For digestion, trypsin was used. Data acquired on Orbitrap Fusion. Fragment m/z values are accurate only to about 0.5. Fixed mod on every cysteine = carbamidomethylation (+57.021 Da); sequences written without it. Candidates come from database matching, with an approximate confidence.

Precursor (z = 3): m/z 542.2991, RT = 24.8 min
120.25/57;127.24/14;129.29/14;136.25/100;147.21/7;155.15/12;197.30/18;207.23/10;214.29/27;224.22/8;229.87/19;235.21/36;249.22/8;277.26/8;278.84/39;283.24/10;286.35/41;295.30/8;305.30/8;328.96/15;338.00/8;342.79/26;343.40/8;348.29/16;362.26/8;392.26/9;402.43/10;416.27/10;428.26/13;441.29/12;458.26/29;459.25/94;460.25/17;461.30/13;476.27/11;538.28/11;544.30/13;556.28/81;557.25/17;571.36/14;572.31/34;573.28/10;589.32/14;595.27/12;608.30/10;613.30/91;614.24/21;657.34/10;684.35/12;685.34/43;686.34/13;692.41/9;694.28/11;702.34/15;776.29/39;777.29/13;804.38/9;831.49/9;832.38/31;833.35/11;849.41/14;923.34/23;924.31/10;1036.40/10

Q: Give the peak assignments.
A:
147.21	y1
305.30	y3
362.26	y4
459.25	y5
556.28	y6
278.84	y6++
613.30	y7
776.29	y8
923.34	y9
1036.40	y10
692.41	y13++
476.27	b4
589.32	b5
295.30	b5++
702.34	b6
849.41	b7
595.27	y7-H2O
224.22	b2-H2O
458.26	b4-H2O
684.35	b6-H2O
685.34	b6-NH3
416.27	b7-H2O++
460.25	y5 isotope
557.25	y6 isotope
614.24	y7 isotope
686.34	b6-NH3 isotope
777.29	y8 isotope
924.31	y9 isotope

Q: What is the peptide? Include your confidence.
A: QLPHLLFYGPPGTGK (very strong, 99%)

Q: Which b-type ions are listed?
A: b4, b5, b6 and b7.